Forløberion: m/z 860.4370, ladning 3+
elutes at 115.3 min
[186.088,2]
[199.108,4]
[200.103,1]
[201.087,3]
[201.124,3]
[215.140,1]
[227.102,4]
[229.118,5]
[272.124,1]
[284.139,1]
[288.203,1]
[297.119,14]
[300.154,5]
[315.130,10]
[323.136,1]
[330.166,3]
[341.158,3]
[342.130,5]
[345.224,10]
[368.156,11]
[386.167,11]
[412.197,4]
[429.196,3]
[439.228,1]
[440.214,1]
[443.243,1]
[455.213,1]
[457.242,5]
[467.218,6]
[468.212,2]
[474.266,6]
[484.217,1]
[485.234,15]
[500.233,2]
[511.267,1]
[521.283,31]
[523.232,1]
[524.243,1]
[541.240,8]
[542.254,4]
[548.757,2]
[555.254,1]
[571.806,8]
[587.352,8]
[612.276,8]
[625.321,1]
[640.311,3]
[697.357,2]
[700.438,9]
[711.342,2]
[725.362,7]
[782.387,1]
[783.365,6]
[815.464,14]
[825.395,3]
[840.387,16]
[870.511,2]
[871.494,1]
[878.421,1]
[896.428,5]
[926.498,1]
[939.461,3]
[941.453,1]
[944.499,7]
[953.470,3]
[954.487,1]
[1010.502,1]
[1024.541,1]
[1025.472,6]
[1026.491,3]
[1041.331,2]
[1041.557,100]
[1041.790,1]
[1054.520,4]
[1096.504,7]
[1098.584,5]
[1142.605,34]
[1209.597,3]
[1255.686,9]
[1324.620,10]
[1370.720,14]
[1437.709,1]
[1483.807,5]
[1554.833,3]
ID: EGQAVGPWAEALDITPEDLLEGLR
How sure: 99%
Monoisotopic mass: 2578.2915 Da | Precursor error: -0.9 ppm | Intensity explained: 82% | Bonds covered: 19 of 23 | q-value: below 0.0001 | Species: Paracoccus denitrificans | Observed mass: 2578.289 Da
Peaks accounted for: 288.203 is y2, 345.224 is y3, 474.266 is y4, 587.352 is y5, 700.438 is y6, 815.464 is y7, 944.499 is y8, 1041.557 is y9, 521.283 is y9²⁺, 1142.605 is y10, 571.806 is y10²⁺, 1255.686 is y11, 1370.720 is y12, 1483.807 is y13, 1554.833 is y14, 315.130 is b3, 386.167 is b4, 485.234 is b5, 542.254 is b6, 825.395 is b8, 896.428 is b9, 1025.472 is b10, 1096.504 is b11, 1209.597 is b12, 1324.620 is b13, 1437.709 is b14, 457.242 is y4-NH3, 926.498 is y8-H2O, 1024.541 is y9-NH3, 297.119 is b3-H2O, 368.156 is b4-H2O, 467.218 is b5-H2O, 468.212 is b5-NH3, 524.243 is b6-H2O, 878.421 is b9-H2O, 186.088 is int GQ, 199.108 is int TP, 200.103 is int QA, 201.087 is int AE, 201.124 is int LD-CO, 215.140 is int IT, 227.102 is int PE, 229.118 is int LD, 272.124 is int AEA, 284.139 is int PW, 300.154 is int ALD, 330.166 is int DIT, 341.158 is int GPW, 342.130 is int PED, 412.197 is int GPWA, 429.196 is int EALD, 455.213 is int PEDL, 484.217 is int PWAE, 555.254 is int PWAEA

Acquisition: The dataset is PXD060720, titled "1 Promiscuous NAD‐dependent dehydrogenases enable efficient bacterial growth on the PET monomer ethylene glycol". The sample derives from Paracoccus denitrificans SD1. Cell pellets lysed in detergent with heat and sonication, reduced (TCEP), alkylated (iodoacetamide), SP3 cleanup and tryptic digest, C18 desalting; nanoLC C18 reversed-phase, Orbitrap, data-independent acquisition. Experimental condition: material: cells. Peptides were produced with trypsin as the protease. How were the spectra acquired? On Orbitrap Exploris 480, using HCD.